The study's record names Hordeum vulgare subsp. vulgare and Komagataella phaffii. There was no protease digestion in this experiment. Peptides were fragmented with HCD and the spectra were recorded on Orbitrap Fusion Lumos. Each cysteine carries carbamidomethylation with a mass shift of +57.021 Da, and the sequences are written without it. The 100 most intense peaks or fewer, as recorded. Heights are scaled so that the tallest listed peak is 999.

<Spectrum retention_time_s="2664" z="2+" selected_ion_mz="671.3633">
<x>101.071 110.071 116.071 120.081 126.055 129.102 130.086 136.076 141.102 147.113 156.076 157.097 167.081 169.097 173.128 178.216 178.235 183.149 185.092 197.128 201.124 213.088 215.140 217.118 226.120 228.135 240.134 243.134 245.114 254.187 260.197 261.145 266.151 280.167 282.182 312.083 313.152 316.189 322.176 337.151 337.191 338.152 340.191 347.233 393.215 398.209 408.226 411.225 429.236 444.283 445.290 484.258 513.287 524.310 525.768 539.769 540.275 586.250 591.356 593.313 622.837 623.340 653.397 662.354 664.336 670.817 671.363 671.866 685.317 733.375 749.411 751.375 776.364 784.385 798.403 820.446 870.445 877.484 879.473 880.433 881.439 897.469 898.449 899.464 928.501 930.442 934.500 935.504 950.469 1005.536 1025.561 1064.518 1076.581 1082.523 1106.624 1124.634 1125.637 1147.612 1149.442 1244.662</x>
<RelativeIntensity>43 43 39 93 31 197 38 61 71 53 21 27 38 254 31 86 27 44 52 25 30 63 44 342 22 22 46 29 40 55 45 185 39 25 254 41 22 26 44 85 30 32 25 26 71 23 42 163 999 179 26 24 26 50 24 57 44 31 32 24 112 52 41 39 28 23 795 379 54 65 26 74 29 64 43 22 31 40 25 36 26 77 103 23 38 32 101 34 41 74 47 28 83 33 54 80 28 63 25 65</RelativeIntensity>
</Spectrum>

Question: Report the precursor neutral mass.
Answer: Computed: 1340.712 Da. Method: (m/z − 1.00728) × 2.

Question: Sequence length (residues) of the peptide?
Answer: The peptide is 15 residues long.

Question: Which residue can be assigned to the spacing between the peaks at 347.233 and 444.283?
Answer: The separation is 97.050, consistent with proline (P) at residue mass 97.053.

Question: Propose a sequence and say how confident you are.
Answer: PPAAAGGAASFPSLK (prob. 99%)

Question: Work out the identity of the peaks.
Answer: 120.08 F immonium, 129.10 y1-H2O, 130.09 y1-NH3, 147.11 y1, 240.13 internal PAA, 260.20 y2, 266.15 b3, 337.19 b4, 347.23 y3, 408.23 b5, 444.28 y4, 445.29 y4 13C, 591.36 y5, 593.31 b8, 622.84 y14++, 623.34 y14++ 13C, 662.35 precursor-H2O++, 664.34 b9, 671.36 precursor++, 671.87 precursor++ 13C, 733.38 b10-H2O, 749.41 y7, 751.38 b10, 820.45 y8, 870.45 a11, 877.48 y9, 880.43 b11-H2O, 881.44 b11-H2O 13C, 898.45 b11, 934.50 y10, 935.50 y10 13C, 1005.54 y11, 1064.52 b13-H2O, 1076.58 y12, 1082.52 b13, 1147.61 y13, 1244.66 y14

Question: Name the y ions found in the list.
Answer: y1, y2, y3, y4, y5, y7, y8, y9, y10, y11, y12, y13 and y14.

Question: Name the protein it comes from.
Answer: Predicted protein (LOC123427012, F2DRT8, Hordeum vulgare), residues 33 to 47; the same sequence is also encoded elsewhere (other genes: 1).

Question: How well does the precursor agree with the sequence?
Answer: We calculate m/z 671.3617, so the error is +2.4 ppm.